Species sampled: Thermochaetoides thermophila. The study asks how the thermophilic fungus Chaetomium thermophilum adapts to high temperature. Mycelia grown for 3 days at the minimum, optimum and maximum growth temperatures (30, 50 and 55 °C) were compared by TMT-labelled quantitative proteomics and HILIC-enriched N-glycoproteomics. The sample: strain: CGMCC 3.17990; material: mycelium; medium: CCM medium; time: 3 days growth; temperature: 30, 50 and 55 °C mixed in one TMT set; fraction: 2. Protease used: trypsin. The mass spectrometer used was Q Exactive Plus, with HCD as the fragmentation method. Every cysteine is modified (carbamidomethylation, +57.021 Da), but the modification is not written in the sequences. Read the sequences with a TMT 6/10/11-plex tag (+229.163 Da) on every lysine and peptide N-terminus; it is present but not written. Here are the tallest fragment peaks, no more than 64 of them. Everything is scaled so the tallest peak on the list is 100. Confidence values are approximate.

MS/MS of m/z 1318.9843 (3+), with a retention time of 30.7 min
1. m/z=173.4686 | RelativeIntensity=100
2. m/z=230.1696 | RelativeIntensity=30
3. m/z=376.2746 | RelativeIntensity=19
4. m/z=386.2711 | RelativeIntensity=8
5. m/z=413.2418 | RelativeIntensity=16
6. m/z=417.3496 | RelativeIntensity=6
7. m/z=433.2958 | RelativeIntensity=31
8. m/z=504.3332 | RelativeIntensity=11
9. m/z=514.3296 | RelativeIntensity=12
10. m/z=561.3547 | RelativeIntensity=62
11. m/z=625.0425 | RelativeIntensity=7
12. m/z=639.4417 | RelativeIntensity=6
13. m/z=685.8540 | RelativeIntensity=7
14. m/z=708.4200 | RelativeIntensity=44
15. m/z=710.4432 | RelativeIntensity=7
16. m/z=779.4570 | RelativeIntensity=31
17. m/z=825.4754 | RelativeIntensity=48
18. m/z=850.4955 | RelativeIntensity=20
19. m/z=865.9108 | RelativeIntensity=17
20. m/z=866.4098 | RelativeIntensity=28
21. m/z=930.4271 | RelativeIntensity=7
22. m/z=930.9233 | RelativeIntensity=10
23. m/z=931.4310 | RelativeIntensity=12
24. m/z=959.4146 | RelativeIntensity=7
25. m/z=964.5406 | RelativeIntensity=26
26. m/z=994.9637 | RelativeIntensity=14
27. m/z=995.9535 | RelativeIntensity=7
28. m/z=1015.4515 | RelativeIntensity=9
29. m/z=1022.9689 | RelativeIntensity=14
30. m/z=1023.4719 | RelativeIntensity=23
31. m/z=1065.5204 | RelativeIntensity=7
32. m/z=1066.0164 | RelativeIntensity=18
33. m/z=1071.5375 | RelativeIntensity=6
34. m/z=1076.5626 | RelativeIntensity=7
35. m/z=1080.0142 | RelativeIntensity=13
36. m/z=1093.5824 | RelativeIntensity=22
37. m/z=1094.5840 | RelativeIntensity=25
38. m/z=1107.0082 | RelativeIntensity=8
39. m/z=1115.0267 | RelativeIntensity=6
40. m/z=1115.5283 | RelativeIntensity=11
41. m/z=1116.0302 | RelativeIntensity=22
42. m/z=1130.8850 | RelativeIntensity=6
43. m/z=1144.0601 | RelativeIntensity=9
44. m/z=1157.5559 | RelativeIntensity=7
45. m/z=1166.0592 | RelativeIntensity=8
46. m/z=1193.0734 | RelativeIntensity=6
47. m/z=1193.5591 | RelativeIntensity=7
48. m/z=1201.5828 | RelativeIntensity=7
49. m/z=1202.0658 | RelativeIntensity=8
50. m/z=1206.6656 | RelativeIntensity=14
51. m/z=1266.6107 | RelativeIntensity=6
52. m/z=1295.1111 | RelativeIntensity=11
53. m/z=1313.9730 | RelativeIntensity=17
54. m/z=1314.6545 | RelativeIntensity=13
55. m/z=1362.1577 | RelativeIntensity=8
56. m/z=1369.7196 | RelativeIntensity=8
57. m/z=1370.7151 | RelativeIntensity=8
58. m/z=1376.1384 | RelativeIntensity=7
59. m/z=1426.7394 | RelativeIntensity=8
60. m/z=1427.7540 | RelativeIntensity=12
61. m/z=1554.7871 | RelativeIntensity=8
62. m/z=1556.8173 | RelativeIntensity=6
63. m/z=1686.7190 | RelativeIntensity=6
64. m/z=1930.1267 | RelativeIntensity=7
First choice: RQPVDMNTAAGMNDEQGLATAQGYIENAAFGAGK 0.99
PTMs: only the fixed ones | Chemical formula: C162[13C]8H270N46[15N]2O56S2 | Calculated monoisotopic mass: 3953.9406 Da | Precursor error: -2.4 ppm | Intensity explained: 62% | Cleavages seen: 23 of 33 | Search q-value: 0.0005 | Species: Chaetomium thermophilum | Order not fixed by the main ion series: M6-G11, M12-D14, Q16-G17, L18-A19, T20-A21
Fragment ions:
1. m/z=173.4686 | RelativeIntensity=100 | label=n/a
2. m/z=230.1696 | RelativeIntensity=30 | label=intact tag
3. m/z=376.2746 | RelativeIntensity=19 | label=y1
4. m/z=386.2711 | RelativeIntensity=8 | label=b1
5. m/z=413.2418 | RelativeIntensity=16 | label=b5++
6. m/z=417.3496 | RelativeIntensity=6 | label=n/a
7. m/z=433.2958 | RelativeIntensity=31 | label=y2
8. m/z=504.3332 | RelativeIntensity=11 | label=y3
9. m/z=514.3296 | RelativeIntensity=12 | label=b2
10. m/z=561.3547 | RelativeIntensity=62 | label=y4
11. m/z=625.0425 | RelativeIntensity=7 | label=n/a
12. m/z=639.4417 | RelativeIntensity=6 | label=n/a
13. m/z=685.8540 | RelativeIntensity=7 | label=b11++
14. m/z=708.4200 | RelativeIntensity=44 | label=y5
15. m/z=710.4432 | RelativeIntensity=7 | label=b4
16. m/z=779.4570 | RelativeIntensity=31 | label=y6
17. m/z=825.4754 | RelativeIntensity=48 | label=b5
18. m/z=850.4955 | RelativeIntensity=20 | label=y7
19. m/z=865.9108 | RelativeIntensity=17 | label=b14++
20. m/z=866.4098 | RelativeIntensity=28 | label=b14++ isotope
21. m/z=930.4271 | RelativeIntensity=7 | label=b15++
22. m/z=930.9233 | RelativeIntensity=10 | label=b15++ isotope
23. m/z=931.4310 | RelativeIntensity=12 | label=b15++ 2nd isotope
24. m/z=959.4146 | RelativeIntensity=7 | label=n/a
25. m/z=964.5406 | RelativeIntensity=26 | label=y8
26. m/z=994.9637 | RelativeIntensity=14 | label=n/a
27. m/z=995.9535 | RelativeIntensity=7 | label=n/a
28. m/z=1015.4515 | RelativeIntensity=9 | label=n/a
29. m/z=1022.9689 | RelativeIntensity=14 | label=b17++
30. m/z=1023.4719 | RelativeIntensity=23 | label=b17++ isotope
31. m/z=1065.5204 | RelativeIntensity=7 | label=n/a
32. m/z=1066.0164 | RelativeIntensity=18 | label=n/a
33. m/z=1071.5375 | RelativeIntensity=6 | label=n/a
34. m/z=1076.5626 | RelativeIntensity=7 | label=y9-NH3
35. m/z=1080.0142 | RelativeIntensity=13 | label=n/a
36. m/z=1093.5824 | RelativeIntensity=22 | label=y9
37. m/z=1094.5840 | RelativeIntensity=25 | label=y9 isotope
38. m/z=1107.0082 | RelativeIntensity=8 | label=n/a
39. m/z=1115.0267 | RelativeIntensity=6 | label=b19++
40. m/z=1115.5283 | RelativeIntensity=11 | label=y31+++
41. m/z=1116.0302 | RelativeIntensity=22 | label=n/a
42. m/z=1130.8850 | RelativeIntensity=6 | label=n/a
43. m/z=1144.0601 | RelativeIntensity=9 | label=n/a
44. m/z=1157.5559 | RelativeIntensity=7 | label=n/a
45. m/z=1166.0592 | RelativeIntensity=8 | label=n/a
46. m/z=1193.0734 | RelativeIntensity=6 | label=n/a
47. m/z=1193.5591 | RelativeIntensity=7 | label=n/a
48. m/z=1201.5828 | RelativeIntensity=7 | label=n/a
49. m/z=1202.0658 | RelativeIntensity=8 | label=n/a
50. m/z=1206.6656 | RelativeIntensity=14 | label=y10
51. m/z=1266.6107 | RelativeIntensity=6 | label=n/a
52. m/z=1295.1111 | RelativeIntensity=11 | label=n/a
53. m/z=1313.9730 | RelativeIntensity=17 | label=n/a
54. m/z=1314.6545 | RelativeIntensity=13 | label=n/a
55. m/z=1362.1577 | RelativeIntensity=8 | label=n/a
56. m/z=1369.7196 | RelativeIntensity=8 | label=y11
57. m/z=1370.7151 | RelativeIntensity=8 | label=b11
58. m/z=1376.1384 | RelativeIntensity=7 | label=n/a
59. m/z=1426.7394 | RelativeIntensity=8 | label=y12
60. m/z=1427.7540 | RelativeIntensity=12 | label=y12 isotope
61. m/z=1554.7871 | RelativeIntensity=8 | label=y13
62. m/z=1556.8173 | RelativeIntensity=6 | label=n/a
63. m/z=1686.7190 | RelativeIntensity=6 | label=n/a
64. m/z=1930.1267 | RelativeIntensity=7 | label=n/a